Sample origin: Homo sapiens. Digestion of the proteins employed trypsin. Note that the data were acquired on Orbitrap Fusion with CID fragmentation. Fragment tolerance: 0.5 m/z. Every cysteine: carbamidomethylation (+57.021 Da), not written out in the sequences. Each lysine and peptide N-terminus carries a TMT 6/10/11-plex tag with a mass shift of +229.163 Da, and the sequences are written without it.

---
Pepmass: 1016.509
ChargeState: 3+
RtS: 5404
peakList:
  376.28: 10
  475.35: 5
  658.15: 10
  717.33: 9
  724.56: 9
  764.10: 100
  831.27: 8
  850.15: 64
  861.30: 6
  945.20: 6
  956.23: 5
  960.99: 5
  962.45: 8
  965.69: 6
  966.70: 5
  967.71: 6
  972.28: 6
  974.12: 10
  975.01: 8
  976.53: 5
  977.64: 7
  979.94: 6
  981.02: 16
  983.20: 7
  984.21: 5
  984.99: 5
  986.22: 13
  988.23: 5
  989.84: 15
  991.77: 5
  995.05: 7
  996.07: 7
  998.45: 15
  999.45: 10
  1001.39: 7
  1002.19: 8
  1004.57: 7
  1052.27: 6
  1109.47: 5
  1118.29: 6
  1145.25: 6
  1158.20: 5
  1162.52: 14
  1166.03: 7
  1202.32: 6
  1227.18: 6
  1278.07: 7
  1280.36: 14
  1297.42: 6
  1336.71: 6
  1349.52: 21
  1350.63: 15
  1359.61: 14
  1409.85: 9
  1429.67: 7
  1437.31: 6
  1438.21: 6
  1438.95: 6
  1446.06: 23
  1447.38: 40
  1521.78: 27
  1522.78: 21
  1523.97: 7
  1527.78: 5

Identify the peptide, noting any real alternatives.
TYTESYIARPDGDCASSLNGGNIK
Estimated confidence: 99%

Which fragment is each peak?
[(764.10, "b11²⁺"), (850.15, "b13²⁺"), (1521.78, "y13"), (1522.78, "y13 13C"), (1349.52, "y11"), (981.02, "y17²⁺"), (1350.63, "y11 13C"), (1280.36, "b22²⁺"), (1359.61, "y23²⁺"), (1162.52, "y20²⁺"), (376.28, "y1"), (658.15, "b9²⁺"), (724.56, "b4 or y12-NH3²⁺"), (717.33, "y5"), (1166.03, "b19²⁺"), (1336.71, "b23²⁺"), (965.69, "b15²⁺"), (1227.18, "y21²⁺")]

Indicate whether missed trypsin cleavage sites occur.
There are none.